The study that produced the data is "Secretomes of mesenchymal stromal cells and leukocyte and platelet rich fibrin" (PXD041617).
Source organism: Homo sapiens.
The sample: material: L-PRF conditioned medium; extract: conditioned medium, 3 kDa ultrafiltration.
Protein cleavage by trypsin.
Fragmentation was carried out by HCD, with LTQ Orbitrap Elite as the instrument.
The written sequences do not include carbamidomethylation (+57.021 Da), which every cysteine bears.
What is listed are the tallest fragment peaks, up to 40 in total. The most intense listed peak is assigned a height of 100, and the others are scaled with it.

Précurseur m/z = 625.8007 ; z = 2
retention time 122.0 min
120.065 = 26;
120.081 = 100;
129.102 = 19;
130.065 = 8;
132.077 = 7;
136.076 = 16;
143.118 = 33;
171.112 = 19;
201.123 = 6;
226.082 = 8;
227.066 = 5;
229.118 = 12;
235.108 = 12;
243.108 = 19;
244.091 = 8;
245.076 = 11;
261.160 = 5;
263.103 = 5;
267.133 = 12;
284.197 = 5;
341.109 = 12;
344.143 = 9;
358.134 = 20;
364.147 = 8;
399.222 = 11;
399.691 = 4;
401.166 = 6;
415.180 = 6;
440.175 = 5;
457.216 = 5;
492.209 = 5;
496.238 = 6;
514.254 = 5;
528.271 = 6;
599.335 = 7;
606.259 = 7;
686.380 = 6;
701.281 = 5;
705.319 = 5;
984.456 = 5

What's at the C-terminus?
T, that is, threonine.

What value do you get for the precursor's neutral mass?
With 1.00728 as the proton mass, (m/z − 1.00728) × 2 = 1249.587 Da.

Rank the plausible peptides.
GLIDEVNQDFT
Conf.: 99%

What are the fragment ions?
120.065	y1
120.081	immonium F
143.118	a2
171.112	b2
201.123	ID-CO internal
227.066	DE-H2O internal
229.118	ID internal
235.108	DF-CO internal
243.108	NQ internal
244.091	QD internal
245.076	DE internal
263.103	DF internal
267.133	y2
284.197	b3
344.143	DEV internal
358.134	NQD internal
364.147	y3-H2O
399.222	b4
492.209	y4-H2O
705.319	y6-H2O
984.456	b9

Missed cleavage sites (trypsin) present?
Missed cleavages: none.

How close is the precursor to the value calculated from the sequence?
The computed m/z is 625.7986; the error is therefore +3.4 ppm.

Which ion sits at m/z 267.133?
m/z 267.133 represents y2, namely the last 2 residues (FT), charge 1+.

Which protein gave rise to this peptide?
Fibrinogen alpha chain (FGA, P02671), residues 72 to 82.